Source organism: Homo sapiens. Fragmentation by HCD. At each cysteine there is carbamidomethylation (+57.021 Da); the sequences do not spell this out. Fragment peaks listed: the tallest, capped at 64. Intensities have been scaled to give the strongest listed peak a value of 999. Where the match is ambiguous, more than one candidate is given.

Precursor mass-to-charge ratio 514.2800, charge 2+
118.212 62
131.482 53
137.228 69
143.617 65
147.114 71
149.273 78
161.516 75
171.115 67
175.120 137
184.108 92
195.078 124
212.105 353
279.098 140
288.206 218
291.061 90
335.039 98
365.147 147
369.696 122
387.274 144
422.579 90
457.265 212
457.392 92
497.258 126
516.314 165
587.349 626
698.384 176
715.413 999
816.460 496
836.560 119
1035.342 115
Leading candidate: NPTQAEVLR
Estimated confidence: 90%
Next best: none in contention
Modifications: none; Chemical formula: C43H74N14O15; Calculated mass: 1026.5458 Da; Error: -0.4 ppm; Matched intensity: 69%; Bonds covered: 8 of 8; Protein match: Myosin light chain 3 (MYL3, P08590); Stretches of unproven order: none
Explained peaks: 175.120 -> y1, 184.108 -> a2, 195.078 -> b2-NH3, 212.105 -> b2, 288.206 -> y2, 387.274 -> y3, 457.265 -> y8^2, 516.314 -> y4, 587.349 -> y5, 698.384 -> y6-NH3, 715.413 -> y6, 816.460 -> y7